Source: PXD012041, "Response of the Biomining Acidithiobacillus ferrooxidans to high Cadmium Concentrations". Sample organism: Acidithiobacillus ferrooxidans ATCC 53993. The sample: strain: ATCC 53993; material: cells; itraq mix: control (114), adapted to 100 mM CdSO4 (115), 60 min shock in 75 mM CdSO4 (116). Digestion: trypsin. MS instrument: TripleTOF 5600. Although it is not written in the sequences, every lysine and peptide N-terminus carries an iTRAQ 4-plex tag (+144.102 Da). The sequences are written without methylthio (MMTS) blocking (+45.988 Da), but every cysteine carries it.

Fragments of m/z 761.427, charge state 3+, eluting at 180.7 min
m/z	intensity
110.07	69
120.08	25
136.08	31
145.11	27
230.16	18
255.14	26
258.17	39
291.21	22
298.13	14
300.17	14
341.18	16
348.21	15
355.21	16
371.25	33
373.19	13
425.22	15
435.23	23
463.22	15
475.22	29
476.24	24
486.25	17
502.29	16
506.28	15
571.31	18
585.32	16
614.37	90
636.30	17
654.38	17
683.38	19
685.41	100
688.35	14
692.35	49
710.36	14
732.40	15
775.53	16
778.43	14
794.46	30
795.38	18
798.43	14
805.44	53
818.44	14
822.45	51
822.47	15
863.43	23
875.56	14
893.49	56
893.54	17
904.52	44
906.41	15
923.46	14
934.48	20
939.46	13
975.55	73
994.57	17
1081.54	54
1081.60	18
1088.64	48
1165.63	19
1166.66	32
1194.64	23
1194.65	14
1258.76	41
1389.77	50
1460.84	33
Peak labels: 110.07 = imm. H, 136.08 = imm. Y, 255.14 = y2-NH3, 373.19 = int. AMGL, 435.23 = y3, 506.28 = y4, 614.37 = b4, 654.38 = b11 2+, 685.41 = b5, 692.35 = y5, 805.44 = y6, 822.45 = b6, 893.49 = b7, 904.52 = y7, 975.55 = y8, 1081.54 = b9, 1088.64 = y9, 1166.66 = a10, 1194.64 = b10, 1258.76 = y11, 1389.77 = y12, 1460.84 = y13
Top candidate: IIQDAHAMGLLAVIWAYPR (prob. 99%)
Mods: only the fixed ones
Molecular formula: C104[13C]3H168N27[15N]O25S
Theoretical neutral mass: 2281.2527 Da
Cleavages seen: 13 of 18
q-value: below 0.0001
Protein: fructose-bisphosphate aldolase (DN052_00420, A0A2W1K4J9)
Location: 159-177
Protein's organism: Acidithiobacillus ferrooxidans
Residues whose order the peaks leave open: I1-D4, Y17-R19